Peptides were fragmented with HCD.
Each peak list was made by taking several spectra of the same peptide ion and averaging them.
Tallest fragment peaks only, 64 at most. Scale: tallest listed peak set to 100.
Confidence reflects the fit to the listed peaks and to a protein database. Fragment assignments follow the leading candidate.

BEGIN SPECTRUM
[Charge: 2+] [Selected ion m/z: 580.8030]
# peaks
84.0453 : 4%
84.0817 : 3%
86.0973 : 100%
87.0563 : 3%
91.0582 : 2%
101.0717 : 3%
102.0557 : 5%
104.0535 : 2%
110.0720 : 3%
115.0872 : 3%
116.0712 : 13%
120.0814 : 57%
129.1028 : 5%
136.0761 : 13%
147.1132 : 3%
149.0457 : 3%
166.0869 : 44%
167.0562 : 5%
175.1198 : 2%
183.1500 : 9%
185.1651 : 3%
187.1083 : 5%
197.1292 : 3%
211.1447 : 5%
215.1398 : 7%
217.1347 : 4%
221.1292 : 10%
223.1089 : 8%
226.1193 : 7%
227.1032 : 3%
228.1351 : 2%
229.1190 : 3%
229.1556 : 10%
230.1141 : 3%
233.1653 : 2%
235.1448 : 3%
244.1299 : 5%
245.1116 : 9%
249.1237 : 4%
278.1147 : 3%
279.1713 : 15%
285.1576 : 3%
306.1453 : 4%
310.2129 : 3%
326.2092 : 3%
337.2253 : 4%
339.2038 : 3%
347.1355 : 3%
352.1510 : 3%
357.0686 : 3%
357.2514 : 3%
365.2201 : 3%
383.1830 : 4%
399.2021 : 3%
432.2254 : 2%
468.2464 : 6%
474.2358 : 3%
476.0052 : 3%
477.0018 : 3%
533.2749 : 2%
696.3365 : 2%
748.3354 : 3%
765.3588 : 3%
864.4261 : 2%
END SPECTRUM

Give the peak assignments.
166.0869 (y1), 279.1713 (y2), 249.1237 (b2), 306.1453 (b3), 533.2749 (b5), 696.3365 (b6), 765.3588 (b7-H2O), 864.4261 (b8-H2O), 221.1292 (a2), 187.1083 (int SV), 228.1351 (int LN), 278.1147 (int NY), 285.1576 (int GLN), 432.2254 (int FGLN), 86.0973 (immonium L/I), 87.0563 (immonium N), 120.0814 (immonium F), 136.0761 (immonium Y)

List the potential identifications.
TFGLNYSVLF (99%)

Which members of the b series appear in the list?
b2, b3, b5 and b6.